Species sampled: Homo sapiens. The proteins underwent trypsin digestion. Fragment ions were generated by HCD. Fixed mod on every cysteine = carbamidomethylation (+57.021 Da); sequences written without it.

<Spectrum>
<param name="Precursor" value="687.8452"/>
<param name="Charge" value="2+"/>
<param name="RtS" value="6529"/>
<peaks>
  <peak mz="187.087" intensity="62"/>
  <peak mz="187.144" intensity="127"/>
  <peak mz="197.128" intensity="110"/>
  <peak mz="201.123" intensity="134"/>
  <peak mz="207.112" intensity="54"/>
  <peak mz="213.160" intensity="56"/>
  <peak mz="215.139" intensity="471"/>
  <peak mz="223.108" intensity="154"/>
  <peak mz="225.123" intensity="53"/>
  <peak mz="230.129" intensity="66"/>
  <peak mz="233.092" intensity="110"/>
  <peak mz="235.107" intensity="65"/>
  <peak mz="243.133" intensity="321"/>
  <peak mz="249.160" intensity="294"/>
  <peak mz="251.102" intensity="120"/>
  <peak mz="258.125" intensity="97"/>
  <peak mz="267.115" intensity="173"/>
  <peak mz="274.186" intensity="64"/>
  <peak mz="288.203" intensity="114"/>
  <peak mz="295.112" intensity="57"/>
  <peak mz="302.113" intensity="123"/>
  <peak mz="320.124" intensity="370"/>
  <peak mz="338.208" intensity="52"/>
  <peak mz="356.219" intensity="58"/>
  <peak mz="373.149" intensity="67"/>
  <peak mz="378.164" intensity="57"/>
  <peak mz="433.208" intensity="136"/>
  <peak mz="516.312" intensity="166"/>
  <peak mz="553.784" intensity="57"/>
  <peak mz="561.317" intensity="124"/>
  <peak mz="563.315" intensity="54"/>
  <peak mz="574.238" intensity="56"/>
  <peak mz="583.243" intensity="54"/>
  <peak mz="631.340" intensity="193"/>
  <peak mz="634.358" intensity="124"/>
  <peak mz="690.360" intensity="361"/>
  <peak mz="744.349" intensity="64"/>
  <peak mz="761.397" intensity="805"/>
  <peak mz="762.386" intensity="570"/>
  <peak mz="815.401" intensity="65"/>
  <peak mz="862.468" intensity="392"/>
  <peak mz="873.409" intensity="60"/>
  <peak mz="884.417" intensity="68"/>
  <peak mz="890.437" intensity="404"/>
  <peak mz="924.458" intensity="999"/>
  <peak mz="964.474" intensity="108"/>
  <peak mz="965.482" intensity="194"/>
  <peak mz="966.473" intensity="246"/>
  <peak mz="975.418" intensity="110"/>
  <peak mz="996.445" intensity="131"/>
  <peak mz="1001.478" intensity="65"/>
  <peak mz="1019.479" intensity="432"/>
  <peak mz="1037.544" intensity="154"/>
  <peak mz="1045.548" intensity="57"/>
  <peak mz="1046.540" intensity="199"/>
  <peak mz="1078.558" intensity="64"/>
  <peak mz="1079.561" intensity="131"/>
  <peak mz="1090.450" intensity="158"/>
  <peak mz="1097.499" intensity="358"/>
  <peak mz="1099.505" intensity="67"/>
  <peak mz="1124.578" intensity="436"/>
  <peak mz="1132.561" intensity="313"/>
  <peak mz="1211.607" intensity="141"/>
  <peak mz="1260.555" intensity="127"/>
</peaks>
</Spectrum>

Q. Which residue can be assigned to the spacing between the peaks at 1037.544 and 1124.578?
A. The spacing comes out at 87.034. That corresponds to serine (S), residue mass 87.032.

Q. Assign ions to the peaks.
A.
- y_2 +LR, 288.20
- y_4 +LC, 561.32
- y_5 +Q[Deamidated], 690.36
- y_6 +A, 761.40
- y_7 +Y, 924.46
- y_8 +L, 1037.54
- y_9 +S, 1124.58
- y_10 +S, 1211.61
- b_2 +YS, 251.10
- y_9-H2O 2+, 553.78
- b_2-H2O, 233.09
- b_3-H2O, 320.12
- b_4-H2O, 433.21
- a_2, 223.11

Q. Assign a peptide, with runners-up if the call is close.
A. YSSLYAQ[Deamidated]LCLR
Probability: 0.99
Other contenders: none close

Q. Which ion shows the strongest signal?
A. The peak at m/z 924.458 belongs to y_7, i.e. the last 7 residues (YAQLCLR), charge 1+.

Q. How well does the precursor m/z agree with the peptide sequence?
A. The calculated m/z is 687.8397, so the error is +7.9 ppm.

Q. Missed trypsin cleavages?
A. No missed sites.

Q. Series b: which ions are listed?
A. b2.